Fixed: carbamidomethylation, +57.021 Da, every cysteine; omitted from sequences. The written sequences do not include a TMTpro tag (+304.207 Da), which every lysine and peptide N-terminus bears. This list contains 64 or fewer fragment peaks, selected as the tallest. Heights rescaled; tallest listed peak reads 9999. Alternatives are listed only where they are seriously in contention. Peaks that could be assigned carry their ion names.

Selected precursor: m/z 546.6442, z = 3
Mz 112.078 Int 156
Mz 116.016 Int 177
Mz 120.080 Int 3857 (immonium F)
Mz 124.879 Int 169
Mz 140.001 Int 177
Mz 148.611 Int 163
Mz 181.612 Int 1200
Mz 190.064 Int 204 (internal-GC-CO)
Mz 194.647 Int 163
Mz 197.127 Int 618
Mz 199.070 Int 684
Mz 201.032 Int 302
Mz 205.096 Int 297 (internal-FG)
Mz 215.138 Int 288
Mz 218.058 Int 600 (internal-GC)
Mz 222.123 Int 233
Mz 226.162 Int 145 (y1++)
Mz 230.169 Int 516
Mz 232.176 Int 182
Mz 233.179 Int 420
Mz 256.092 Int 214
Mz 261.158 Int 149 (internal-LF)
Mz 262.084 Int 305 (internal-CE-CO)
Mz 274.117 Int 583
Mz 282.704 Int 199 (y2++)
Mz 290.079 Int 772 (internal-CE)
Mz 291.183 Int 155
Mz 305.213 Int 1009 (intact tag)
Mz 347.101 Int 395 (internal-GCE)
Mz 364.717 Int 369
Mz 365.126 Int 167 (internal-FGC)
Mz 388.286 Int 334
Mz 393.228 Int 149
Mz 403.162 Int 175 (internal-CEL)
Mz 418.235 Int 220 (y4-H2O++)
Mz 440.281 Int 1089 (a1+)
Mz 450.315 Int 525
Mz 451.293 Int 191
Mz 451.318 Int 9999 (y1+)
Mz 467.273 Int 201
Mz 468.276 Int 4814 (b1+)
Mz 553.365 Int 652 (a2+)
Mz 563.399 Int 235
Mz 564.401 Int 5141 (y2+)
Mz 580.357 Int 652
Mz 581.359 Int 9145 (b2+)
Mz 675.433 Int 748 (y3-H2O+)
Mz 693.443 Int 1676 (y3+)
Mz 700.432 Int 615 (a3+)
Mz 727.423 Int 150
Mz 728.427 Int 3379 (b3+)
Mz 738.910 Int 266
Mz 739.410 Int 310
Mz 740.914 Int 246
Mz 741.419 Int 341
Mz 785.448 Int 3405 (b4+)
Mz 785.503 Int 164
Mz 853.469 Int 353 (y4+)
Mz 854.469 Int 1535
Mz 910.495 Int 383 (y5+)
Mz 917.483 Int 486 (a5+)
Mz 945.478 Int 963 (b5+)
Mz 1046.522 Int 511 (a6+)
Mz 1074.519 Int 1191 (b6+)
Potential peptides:
1. YLFGCELK (confidence 0.99)
Modifications: only the fixed ones | Chemical formula: C64[13C]14H122N12[15N]4O19S | Calculated monoisotopic mass: 1636.9144 Da | Matched intensity: 81% | Bonds covered: 7 of 7 | Neutral mass: 1636.911 Da | Specificity: one end was not made by the enzyme | Order not fixed by the main ion series: none

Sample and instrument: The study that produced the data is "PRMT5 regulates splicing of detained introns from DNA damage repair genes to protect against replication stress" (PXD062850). organism=Homo sapiens. Recorded for this sample: material: Merkel cell carcinoma cells. For digestion, trypsin was used. Instrument = Orbitrap Eclipse; fragmentation = HCD.